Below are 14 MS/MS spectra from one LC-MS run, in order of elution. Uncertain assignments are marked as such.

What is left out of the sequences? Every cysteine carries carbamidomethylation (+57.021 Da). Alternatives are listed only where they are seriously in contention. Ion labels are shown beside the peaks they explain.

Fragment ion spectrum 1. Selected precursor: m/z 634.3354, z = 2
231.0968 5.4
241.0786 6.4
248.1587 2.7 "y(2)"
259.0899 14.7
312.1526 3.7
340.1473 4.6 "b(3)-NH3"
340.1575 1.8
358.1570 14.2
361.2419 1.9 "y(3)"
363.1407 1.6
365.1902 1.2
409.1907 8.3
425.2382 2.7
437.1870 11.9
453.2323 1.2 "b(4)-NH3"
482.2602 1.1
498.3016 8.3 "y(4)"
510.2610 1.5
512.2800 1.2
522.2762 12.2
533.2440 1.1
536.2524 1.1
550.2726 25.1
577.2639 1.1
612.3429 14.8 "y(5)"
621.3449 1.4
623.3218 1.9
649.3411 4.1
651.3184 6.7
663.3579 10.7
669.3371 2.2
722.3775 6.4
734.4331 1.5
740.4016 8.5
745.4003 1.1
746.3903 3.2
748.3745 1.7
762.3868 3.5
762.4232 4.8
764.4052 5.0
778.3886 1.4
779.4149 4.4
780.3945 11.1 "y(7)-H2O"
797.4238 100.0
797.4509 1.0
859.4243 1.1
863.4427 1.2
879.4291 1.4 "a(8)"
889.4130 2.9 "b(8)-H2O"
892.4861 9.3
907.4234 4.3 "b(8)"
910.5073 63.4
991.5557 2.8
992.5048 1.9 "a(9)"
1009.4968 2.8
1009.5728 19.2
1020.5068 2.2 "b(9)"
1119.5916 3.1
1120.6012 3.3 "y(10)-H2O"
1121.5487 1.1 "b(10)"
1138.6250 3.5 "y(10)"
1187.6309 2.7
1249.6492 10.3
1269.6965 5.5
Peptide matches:
  ELNLEGNHLTK | 0.90
Modified residues: none
Precursor mass error: -0.4 ppm
Backbone bonds with an ion: 6 of 10

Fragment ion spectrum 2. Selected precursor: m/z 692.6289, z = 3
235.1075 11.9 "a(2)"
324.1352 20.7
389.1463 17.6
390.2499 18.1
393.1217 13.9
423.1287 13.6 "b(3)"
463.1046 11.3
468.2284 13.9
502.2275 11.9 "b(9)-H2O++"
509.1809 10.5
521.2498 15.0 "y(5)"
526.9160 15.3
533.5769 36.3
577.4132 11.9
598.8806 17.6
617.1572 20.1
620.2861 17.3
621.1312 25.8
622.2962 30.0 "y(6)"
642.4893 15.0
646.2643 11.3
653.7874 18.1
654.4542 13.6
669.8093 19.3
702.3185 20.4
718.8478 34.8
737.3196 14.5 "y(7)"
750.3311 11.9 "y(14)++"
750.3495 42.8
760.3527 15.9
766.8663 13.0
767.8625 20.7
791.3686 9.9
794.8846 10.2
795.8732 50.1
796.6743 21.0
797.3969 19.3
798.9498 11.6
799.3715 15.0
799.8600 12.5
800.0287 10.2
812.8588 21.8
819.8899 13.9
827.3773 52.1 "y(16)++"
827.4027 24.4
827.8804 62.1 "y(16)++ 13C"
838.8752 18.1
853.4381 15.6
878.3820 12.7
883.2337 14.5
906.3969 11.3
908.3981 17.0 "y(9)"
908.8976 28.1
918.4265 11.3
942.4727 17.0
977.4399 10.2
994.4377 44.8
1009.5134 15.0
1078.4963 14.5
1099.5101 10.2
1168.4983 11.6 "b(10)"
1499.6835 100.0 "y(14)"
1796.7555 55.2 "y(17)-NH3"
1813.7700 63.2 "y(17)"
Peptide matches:
  DFCGPPPHLM(ox)NGDTMGGTR | 0.90
Modified residues: oxidation on M10
Precursor mass error: -0.5 ppm
Backbone bonds with an ion: 7 of 18

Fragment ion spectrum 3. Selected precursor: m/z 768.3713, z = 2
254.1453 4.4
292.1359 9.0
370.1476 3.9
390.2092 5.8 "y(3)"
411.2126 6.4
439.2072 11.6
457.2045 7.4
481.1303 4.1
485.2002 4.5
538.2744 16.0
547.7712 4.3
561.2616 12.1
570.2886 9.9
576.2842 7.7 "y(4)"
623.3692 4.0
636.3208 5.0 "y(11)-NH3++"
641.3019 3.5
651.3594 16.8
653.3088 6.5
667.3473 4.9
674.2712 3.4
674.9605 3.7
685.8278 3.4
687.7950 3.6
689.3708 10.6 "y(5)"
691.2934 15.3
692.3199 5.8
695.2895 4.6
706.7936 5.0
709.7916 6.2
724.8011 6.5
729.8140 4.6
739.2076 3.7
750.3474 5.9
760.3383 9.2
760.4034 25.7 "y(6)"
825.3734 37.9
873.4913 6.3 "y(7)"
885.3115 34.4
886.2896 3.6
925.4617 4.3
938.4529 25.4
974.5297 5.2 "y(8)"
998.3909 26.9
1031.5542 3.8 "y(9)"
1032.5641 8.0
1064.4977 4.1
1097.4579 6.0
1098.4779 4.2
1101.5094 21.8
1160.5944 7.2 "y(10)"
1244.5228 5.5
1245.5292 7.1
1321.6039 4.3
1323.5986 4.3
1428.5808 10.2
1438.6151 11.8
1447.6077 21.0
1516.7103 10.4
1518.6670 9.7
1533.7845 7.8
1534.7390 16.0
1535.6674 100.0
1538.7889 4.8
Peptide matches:
  CSQEGTLALWSQR | 0.90
Modified residues: only the fixed ones
Precursor mass error: +5.3 ppm
Backbone bonds with an ion: 8 of 12

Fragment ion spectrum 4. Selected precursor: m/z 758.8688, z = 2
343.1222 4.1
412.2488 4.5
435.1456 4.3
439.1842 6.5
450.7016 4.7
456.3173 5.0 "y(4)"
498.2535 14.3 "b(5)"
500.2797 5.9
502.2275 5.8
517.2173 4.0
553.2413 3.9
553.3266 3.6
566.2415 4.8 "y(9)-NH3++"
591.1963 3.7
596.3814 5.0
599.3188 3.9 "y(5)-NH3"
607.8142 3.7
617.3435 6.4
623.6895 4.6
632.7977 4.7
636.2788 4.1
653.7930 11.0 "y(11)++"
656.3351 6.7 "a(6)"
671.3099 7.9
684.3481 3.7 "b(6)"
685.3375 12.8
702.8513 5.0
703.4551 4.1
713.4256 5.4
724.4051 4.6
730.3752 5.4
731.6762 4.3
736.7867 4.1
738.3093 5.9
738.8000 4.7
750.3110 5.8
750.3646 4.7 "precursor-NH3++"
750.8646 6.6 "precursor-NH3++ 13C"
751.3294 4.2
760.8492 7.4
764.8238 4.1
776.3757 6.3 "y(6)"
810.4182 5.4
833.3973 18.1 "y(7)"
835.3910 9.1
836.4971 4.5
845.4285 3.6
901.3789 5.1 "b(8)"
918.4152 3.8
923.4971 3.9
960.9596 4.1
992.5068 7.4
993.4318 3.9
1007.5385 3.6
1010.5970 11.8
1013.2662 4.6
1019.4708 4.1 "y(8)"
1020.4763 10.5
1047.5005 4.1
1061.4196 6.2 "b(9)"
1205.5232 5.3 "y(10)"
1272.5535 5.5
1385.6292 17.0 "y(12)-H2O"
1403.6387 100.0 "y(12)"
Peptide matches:
  LPTGEWGCCPLVK | 0.99
Modified residues: only the fixed ones
Precursor mass error: +1.1 ppm
Backbone bonds with an ion: 8 of 12

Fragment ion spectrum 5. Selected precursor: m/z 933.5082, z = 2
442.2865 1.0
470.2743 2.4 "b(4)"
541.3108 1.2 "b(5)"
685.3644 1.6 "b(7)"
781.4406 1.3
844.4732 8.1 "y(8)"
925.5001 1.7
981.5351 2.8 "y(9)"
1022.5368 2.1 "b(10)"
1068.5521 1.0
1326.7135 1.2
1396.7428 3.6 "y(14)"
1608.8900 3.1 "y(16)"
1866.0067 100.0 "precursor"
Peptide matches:
  WALVAGSLSHPASLESLK | 0.90
Modified residues: none
Precursor mass error: -1.5 ppm
Backbone bonds with an ion: 6 of 17
Protein match: Apolipoprotein M (GSONMT00003889001, A0A060YST0)

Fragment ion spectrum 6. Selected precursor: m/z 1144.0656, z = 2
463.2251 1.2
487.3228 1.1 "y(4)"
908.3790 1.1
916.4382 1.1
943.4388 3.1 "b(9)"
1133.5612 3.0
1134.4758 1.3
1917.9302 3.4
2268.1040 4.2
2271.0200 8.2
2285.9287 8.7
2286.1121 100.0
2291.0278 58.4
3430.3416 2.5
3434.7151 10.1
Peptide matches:
  EGALTNEEVGSDLEQVEVLQK | 0.60

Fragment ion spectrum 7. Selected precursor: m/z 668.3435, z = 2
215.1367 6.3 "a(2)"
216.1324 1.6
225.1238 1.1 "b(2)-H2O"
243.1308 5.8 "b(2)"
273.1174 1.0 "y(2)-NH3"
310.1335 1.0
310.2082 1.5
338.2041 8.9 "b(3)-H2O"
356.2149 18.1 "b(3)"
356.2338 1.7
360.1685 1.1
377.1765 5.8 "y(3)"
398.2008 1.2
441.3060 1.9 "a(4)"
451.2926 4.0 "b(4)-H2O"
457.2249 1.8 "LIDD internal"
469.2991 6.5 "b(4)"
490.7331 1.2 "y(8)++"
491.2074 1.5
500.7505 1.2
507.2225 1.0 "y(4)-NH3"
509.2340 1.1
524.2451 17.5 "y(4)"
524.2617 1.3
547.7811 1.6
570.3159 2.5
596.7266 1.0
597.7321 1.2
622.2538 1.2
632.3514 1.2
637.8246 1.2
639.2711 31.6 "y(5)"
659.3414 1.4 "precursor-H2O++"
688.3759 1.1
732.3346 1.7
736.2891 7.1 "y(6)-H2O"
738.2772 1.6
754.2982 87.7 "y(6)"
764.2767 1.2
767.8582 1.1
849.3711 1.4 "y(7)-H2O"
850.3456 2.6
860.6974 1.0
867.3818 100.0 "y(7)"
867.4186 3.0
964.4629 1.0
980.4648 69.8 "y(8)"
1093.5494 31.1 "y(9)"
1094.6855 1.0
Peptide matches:
  EIILIDDFSDR | 0.99
Modified residues: none
Precursor mass error: +0.5 ppm
Backbone bonds with an ion: 7 of 10

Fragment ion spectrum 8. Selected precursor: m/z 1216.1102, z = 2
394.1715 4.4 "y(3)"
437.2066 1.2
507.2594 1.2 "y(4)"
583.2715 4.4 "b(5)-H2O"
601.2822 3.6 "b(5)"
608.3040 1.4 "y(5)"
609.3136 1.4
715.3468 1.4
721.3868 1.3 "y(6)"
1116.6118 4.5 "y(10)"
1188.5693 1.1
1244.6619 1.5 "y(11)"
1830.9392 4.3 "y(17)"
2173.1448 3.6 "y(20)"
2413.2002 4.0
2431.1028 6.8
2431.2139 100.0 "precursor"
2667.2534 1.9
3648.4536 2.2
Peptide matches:
  EELTQPASMTVQPGQLLTISCK | 0.90
Modified residues: only the fixed ones
Precursor mass error: -3.1 ppm
Backbone bonds with an ion: 8 of 21
Protein match: Ig-like domain-containing protein (A0A673XSX2)

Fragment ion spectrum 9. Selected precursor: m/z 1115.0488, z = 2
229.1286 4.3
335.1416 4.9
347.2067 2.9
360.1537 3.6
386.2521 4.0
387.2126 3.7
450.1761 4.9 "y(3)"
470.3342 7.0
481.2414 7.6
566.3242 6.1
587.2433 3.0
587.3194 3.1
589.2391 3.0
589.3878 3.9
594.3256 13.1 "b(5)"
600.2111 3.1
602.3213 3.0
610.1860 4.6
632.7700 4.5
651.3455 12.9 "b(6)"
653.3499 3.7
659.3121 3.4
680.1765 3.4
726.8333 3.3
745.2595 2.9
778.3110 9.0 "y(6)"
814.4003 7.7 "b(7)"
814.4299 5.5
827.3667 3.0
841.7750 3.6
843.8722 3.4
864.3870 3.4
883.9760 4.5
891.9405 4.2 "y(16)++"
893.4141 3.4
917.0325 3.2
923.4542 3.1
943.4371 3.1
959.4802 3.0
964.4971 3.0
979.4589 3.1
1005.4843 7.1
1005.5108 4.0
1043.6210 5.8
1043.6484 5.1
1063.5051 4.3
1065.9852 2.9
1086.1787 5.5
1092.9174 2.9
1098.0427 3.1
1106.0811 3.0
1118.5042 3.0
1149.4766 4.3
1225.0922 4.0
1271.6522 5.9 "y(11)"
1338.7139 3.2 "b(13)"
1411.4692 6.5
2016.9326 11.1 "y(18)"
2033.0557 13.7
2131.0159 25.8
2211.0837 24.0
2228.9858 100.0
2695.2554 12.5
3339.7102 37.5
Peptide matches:
  VLAYFGYGSGPILLDNVDCR | 0.90
Modified residues: only the fixed ones
Precursor mass error: -4.7 ppm
Backbone bonds with an ion: 9 of 19

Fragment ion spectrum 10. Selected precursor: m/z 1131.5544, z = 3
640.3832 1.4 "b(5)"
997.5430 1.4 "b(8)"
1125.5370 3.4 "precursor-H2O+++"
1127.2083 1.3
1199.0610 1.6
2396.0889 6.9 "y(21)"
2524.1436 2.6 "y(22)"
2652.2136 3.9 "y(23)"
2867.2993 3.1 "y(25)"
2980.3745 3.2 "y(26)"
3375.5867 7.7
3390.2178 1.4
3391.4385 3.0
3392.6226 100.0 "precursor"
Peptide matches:
  WLILNTQQPDGIFNEFAPVYHSEM(ox)TGNVR | 0.60

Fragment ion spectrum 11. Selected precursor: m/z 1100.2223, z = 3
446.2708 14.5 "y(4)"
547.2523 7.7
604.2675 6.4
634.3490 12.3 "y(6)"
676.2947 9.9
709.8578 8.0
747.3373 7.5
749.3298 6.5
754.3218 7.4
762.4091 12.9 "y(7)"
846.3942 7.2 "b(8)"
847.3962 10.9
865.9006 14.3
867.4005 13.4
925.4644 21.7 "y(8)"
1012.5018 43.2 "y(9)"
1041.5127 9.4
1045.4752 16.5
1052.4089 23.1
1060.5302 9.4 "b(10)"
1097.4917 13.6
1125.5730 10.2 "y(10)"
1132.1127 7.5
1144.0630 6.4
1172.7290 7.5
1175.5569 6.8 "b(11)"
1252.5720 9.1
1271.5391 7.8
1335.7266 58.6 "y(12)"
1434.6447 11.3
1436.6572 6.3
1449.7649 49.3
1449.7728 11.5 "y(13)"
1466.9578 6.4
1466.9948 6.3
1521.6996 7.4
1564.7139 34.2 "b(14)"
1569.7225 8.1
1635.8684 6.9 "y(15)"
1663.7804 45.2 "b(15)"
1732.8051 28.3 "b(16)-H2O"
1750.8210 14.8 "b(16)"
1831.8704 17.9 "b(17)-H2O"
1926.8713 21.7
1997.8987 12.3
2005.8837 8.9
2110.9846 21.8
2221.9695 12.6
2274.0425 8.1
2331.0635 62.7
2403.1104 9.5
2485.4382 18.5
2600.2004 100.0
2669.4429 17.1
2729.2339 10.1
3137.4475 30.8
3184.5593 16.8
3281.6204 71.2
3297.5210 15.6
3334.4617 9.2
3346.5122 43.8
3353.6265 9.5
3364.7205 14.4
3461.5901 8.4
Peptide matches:
  AVTGPQEYTLDLEM(ox)VSVNPLLSYQTSSALR | 0.90
Modified residues: oxidation on M14
Precursor mass error: +0.4 ppm
Backbone bonds with an ion: 14 of 29

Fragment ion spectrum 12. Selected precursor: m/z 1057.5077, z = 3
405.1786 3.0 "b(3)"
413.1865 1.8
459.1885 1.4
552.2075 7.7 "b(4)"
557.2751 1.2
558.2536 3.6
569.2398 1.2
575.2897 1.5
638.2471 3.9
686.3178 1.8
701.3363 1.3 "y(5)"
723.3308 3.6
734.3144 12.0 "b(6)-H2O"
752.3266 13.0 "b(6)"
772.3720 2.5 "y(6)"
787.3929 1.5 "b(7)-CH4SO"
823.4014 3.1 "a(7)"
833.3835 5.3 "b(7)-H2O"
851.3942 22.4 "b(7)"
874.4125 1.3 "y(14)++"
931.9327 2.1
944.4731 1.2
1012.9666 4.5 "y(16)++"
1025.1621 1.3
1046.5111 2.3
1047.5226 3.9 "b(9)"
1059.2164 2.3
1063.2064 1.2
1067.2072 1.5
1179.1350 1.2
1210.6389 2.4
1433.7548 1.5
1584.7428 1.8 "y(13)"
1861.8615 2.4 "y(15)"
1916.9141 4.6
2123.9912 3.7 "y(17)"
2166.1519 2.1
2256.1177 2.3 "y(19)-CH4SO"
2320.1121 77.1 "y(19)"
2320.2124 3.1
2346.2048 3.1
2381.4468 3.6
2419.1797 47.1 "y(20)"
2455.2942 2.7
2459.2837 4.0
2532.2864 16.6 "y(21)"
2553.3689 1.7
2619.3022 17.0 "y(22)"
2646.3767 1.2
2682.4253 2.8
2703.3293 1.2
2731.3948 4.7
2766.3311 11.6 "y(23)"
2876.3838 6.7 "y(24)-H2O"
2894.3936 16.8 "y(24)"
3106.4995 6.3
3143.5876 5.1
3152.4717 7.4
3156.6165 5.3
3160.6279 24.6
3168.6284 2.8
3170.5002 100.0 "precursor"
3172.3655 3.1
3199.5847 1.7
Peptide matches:
  FEQM(ox)SIVPVVYNYWDQAAQIALHM(ox)ER | 0.99
Modified residues: oxidation on M4 and oxidation on M24
Precursor mass error: +0.4 ppm
Backbone bonds with an ion: 13 of 25

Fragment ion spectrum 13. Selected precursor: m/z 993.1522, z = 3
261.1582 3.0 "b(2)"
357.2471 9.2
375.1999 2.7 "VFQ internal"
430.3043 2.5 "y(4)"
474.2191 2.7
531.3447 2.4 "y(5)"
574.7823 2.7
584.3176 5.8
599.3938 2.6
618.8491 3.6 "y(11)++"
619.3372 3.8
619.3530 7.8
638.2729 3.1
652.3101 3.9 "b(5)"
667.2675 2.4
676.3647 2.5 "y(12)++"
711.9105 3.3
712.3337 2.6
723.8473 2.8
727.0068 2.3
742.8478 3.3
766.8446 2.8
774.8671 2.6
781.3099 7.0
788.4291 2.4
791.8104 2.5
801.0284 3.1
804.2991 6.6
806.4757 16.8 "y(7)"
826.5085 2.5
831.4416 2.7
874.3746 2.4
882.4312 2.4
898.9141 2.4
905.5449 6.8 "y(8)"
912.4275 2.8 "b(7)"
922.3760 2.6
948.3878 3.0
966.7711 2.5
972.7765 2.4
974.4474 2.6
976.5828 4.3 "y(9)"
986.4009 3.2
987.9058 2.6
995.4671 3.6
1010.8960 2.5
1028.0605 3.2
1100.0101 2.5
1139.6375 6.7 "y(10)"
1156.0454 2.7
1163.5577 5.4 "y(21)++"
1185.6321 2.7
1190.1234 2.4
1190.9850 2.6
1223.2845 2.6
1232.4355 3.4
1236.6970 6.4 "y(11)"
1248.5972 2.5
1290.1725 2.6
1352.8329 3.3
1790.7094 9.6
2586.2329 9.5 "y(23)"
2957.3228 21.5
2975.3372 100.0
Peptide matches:
  FIMPYPYGPSEETNDPYAVFQTLGLK | 0.90
Modified residues: none
Precursor mass error: +3.1 ppm
Backbone bonds with an ion: 12 of 25

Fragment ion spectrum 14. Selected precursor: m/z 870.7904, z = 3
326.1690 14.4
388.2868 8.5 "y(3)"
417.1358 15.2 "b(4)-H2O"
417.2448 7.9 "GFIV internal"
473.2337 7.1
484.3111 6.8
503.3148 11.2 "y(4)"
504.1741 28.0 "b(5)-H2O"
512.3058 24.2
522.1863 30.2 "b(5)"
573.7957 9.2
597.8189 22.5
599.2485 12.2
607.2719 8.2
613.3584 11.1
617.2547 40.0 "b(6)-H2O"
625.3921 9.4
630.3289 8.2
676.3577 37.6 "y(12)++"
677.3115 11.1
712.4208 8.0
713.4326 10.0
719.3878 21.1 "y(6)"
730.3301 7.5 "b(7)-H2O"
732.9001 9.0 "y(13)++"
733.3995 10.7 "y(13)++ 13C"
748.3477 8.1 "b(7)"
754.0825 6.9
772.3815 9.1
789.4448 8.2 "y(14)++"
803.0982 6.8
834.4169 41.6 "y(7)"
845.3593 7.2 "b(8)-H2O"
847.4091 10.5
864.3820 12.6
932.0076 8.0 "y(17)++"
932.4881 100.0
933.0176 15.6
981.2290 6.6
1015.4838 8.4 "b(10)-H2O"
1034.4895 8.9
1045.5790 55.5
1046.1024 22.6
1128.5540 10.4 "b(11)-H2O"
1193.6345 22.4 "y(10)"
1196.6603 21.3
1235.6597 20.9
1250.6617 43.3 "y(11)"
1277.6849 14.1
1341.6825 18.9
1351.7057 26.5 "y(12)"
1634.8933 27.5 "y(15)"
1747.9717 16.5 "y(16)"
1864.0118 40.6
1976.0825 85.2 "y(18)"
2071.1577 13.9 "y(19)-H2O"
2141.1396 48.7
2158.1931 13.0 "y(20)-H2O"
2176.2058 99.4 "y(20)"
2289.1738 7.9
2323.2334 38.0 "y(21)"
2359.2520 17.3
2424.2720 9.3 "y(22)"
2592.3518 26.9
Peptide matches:
  DATM(ox)SILDIGLLTGFIVDTDDLKK | 0.99
Modified residues: oxidation on M4
Precursor mass error: -0.6 ppm
Backbone bonds with an ion: 17 of 23
Protein match: Complement C3 (LOC115177199, A0A674DTC4)

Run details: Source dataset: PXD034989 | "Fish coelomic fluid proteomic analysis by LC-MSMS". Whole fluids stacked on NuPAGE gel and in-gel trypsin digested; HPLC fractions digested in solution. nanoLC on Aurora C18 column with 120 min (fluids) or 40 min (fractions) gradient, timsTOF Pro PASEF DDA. The peptides come from proteins digested with trypsin. Which instrument? timsTOF Pro.